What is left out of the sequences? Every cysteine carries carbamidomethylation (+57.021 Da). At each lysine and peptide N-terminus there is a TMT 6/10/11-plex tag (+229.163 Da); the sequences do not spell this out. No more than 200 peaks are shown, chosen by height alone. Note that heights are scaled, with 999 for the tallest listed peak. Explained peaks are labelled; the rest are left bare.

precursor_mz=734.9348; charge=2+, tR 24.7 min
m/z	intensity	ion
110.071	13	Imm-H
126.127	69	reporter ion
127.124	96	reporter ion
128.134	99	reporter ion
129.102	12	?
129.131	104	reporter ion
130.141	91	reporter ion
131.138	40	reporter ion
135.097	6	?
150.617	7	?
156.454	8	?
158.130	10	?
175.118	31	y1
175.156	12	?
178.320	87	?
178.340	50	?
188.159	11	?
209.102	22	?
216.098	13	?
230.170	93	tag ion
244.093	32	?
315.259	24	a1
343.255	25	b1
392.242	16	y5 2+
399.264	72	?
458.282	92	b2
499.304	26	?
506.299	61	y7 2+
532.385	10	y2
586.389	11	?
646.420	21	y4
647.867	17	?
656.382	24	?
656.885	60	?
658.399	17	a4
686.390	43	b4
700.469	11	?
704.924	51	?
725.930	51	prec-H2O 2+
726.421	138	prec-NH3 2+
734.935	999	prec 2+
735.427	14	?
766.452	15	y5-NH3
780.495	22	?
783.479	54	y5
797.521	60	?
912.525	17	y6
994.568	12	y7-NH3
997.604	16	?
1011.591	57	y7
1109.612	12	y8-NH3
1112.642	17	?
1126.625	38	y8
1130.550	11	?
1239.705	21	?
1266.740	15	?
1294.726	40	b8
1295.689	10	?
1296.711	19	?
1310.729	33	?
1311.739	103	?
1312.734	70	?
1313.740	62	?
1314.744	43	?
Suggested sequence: IDVEHGGKR - 99%
PTMs: only the fixed ones
Chemical formula: C58[13C]8H111N17[15N]2O18
Explained intensity: 69%
Bond coverage: 7 of 8
Source protein: Sequestosome-1 (SQSTM1, Q13501)
Location: 257-265
Taxon: Homo sapiens
Residues whose order the peaks leave open: none

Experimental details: Derived from Homo sapiens. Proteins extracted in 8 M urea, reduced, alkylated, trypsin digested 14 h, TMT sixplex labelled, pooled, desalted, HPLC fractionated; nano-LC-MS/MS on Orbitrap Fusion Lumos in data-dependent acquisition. Sample details: material: cultured cells. Enzyme used for proteolysis: trypsin. The spectra come from Orbitrap Fusion Lumos, and fragmentation was by HCD.